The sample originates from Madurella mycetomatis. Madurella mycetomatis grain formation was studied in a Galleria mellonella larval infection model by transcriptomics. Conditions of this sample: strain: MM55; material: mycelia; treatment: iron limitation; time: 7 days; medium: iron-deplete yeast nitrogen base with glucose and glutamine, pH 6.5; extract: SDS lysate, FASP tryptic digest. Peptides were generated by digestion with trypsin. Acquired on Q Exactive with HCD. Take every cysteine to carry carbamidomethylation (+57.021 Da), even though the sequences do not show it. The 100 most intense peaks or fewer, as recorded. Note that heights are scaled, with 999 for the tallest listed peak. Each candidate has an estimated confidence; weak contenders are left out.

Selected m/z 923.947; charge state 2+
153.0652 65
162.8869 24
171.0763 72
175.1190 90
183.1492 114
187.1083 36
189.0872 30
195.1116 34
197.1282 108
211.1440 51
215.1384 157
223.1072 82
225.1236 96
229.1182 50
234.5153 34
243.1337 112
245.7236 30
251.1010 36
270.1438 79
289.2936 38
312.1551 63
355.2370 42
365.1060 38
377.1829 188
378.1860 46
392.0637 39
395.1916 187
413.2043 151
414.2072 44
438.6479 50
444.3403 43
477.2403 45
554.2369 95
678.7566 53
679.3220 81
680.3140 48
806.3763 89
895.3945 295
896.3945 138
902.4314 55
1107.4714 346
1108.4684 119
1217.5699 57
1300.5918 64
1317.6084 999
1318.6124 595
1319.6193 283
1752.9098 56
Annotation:
171.0763,internal-ST-H2O
175.1190,y1
183.1492,internal-PL-CO
189.0872,internal-ST
197.1282,internal-VP
211.1440,internal-PL
215.1384,a2
225.1236,b2-H2O
243.1337,b2
312.1551,b3-H2O
413.2043,b4-H2O
414.2072,b4-H2O iso1
477.2403,y4
554.2369,y10^2+
679.3220,y6
895.3945,y8
896.3945,y8 iso1
1107.4714,y10
1108.4684,y10 iso1
1300.5918,y12-NH3
1317.6084,y12
1318.6124,y12 iso1
1319.6193,y12 iso2
Rank 1: ELSTVPLPDSEMASNTR (high)
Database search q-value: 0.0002 | Source protein: cystathionine gamma-synthase (MMYC01_207316, A0A175VTV4) | Species: Madurella mycetomatis | Neutral mass: 1845.879 Da | Order not fixed by the main ion series: E1-L2, S3-V5, P6-L7, P8-D9, S10-E11, M12-A13, S14-T16